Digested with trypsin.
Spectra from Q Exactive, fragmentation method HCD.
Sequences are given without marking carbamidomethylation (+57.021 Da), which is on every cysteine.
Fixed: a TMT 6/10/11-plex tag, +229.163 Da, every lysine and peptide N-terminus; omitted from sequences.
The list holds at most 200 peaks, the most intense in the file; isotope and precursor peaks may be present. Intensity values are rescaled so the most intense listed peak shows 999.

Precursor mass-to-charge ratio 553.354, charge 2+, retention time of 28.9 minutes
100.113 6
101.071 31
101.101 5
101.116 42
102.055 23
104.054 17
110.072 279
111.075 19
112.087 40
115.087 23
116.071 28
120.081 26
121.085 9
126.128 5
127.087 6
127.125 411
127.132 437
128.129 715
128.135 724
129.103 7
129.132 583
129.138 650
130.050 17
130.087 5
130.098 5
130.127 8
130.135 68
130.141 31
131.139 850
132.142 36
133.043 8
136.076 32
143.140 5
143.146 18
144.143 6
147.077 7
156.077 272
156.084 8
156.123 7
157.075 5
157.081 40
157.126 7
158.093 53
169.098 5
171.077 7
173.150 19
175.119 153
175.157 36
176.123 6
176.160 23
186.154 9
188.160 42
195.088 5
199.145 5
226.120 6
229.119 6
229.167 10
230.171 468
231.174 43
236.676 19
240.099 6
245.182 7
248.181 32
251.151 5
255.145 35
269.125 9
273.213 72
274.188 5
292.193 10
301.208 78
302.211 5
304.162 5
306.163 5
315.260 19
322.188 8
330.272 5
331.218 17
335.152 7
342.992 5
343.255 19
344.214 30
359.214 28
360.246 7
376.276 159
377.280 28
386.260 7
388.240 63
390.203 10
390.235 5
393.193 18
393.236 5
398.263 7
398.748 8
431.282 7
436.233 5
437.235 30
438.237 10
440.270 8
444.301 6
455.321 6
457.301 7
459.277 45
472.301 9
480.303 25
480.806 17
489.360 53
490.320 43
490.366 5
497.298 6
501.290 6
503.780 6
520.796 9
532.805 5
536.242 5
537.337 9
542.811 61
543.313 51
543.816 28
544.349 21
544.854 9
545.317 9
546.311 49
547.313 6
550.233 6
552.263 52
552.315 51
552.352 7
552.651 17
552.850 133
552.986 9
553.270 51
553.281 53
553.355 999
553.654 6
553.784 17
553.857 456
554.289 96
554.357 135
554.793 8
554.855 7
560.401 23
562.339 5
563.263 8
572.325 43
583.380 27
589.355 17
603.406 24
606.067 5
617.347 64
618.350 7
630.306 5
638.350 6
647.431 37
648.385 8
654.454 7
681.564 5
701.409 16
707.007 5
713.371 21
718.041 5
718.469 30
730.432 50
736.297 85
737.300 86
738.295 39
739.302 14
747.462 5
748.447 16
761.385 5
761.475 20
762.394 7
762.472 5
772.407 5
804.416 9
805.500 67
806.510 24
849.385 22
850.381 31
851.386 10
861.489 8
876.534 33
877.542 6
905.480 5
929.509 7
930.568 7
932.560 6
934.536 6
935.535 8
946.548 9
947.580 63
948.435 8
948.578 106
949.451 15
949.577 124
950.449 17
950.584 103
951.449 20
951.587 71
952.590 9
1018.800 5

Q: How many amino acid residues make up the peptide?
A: 7 residues in total.

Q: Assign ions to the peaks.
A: reporter ion (126.128); reporter ion (127.125); reporter ion (127.132); reporter ion (128.129); reporter ion (128.135); reporter ion (129.132); reporter ion (129.138); reporter ion (130.127); reporter ion (130.135); reporter ion (130.141); reporter ion (131.139); reporter ion isotope (132.142); cleaved tag (230.171); cleaved tag isotope (231.174); a1 (273.213); b1 (301.208); b1 isotope (302.211); a2 (360.246); y1 (376.276); y1 isotope (377.280); b2 (388.240); a3 (431.282); b3 (459.277); y2 (489.360); y2 isotope (490.366); precursor-H2O^2 (544.349); precursor-H2O^2 isotope (544.854); b4 (546.311); b4 isotope (547.313); precursor^2 (553.355); precursor^2 isotope (553.857); precursor^2 2nd isotope (554.357); precursor^2 3rd isotope (554.855); y3 (560.401); a5 (589.355); b5 (617.347); b5 isotope (618.350); y4 (647.431); y5 (718.469); b6 (730.432); y6 (805.500); y6 isotope (806.510)

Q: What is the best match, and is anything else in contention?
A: ASASALK
How sure: secure

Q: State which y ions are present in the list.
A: y1, y2, y3, y4, y5 and y6.

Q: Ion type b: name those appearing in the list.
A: b1, b2, b3, b4, b5 and b6.

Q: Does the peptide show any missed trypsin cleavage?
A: Zero.

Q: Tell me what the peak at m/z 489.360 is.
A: The peak at m/z 489.360 is the ion y2, which here means the last 2 residues (LK), charge 1+.